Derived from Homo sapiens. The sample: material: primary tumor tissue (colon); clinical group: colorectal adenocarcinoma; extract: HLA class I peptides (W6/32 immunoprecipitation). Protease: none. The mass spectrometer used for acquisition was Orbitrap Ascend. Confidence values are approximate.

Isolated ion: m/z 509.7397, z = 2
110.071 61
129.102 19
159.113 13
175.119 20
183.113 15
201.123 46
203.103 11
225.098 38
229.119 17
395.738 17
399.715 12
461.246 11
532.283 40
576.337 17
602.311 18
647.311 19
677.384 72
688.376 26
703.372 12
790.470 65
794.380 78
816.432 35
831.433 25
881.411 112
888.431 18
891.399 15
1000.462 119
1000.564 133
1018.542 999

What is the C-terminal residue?
R = arginine.

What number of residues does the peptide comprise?
It has 9 residues.

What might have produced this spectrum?
#1 HSFDAAQSR - 99%

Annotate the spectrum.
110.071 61 immonium H
129.102 19 unknown
159.113 13 unknown
175.119 20 y1
183.113 15 unknown
201.123 46 unknown
203.103 11 unknown
225.098 38 b2
229.119 17 unknown
395.738 17 unknown
399.715 12 unknown
461.246 11 y4
532.283 40 y5
576.337 17 unknown
602.311 18 unknown
647.311 19 y6
677.384 72 unknown
688.376 26 unknown
703.372 12 unknown
790.470 65 unknown
794.380 78 y7
816.432 35 unknown
831.433 25 unknown
881.411 112 y8
888.431 18 unknown
891.399 15 unknown
1000.462 119 unknown
1000.564 133 unknown
1018.542 999 unknown

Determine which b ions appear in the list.
b2.

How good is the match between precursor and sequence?
Calculated m/z 509.7387 implies an error of +2.0 ppm.

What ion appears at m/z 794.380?
The peak at m/z 794.380 is y7: the last 7 residues (FDAAQSR), charge 1+.